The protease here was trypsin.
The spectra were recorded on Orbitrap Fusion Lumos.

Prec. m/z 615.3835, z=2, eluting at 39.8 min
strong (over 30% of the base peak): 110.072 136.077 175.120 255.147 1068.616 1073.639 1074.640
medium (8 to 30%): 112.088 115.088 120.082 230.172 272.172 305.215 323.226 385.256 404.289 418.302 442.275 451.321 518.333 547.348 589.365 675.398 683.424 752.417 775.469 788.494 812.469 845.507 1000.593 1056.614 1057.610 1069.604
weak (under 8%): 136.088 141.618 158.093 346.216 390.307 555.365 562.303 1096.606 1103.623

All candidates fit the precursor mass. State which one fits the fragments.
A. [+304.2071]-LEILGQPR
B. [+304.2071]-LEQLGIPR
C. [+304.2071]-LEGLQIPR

Answer: B
b and y ions with a match: 6 for A, 12 for B and 8 for C.

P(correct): 99%
Ions assigned: 112.088 (immonium R-NH3) | 158.093 (y1-NH3+) | 175.120 (y1+) | 255.147 (y2-NH3+) | 272.172 (y2+) | 305.215 (cleaved tag) | 385.256 (y3+) | 390.307 (a1+) | 418.302 (b1+) | 442.275 (y4+) | 547.348 (b2+) | 555.365 (y5+) | 675.398 (b3+) | 683.424 (y6+) | 788.494 (b4+) | 812.469 (y7+) | 845.507 (b5+)